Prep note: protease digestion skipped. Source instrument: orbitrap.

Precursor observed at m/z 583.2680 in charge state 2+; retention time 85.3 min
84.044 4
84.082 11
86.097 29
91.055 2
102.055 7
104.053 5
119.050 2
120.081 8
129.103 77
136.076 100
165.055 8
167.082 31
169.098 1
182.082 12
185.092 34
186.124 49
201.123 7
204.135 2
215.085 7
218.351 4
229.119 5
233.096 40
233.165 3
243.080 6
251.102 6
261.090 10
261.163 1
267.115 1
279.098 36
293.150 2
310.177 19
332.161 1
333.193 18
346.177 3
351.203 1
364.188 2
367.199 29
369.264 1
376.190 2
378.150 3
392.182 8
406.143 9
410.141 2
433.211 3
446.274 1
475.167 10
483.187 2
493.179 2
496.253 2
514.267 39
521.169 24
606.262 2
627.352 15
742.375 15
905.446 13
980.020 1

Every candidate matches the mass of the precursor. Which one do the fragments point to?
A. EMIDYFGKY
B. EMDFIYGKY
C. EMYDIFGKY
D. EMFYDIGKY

Option C: EMYDIFGKY. Looking at matched b and y ions, we get 6 for A, 5 for B, 8 for C and 5 for D.

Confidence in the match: near certain
Identified fragments:
182.082	y1
310.177	y2
367.199	y3
514.267	y4
627.352	y5
742.375	y6
905.446	y7
261.090	b2
293.150	y2-NH3
496.253	y4-H2O
243.080	b2-H2O
406.143	b3-H2O
521.169	b4-H2O
102.055	a1
233.096	a2
186.124	internal GK
201.123	internal DI-CO
229.119	internal DI
233.165	internal IF-CO
251.102	internal YD-CO
261.163	internal IF
279.098	internal YD
333.193	internal FGK
376.190	internal DIF
392.182	internal YDI
410.141	internal MYD
433.211	internal DIFG
84.044	imm E-H2O
84.082	imm K-NH3
86.097	imm L/I
104.053	imm M
120.081	imm F
136.076	imm Y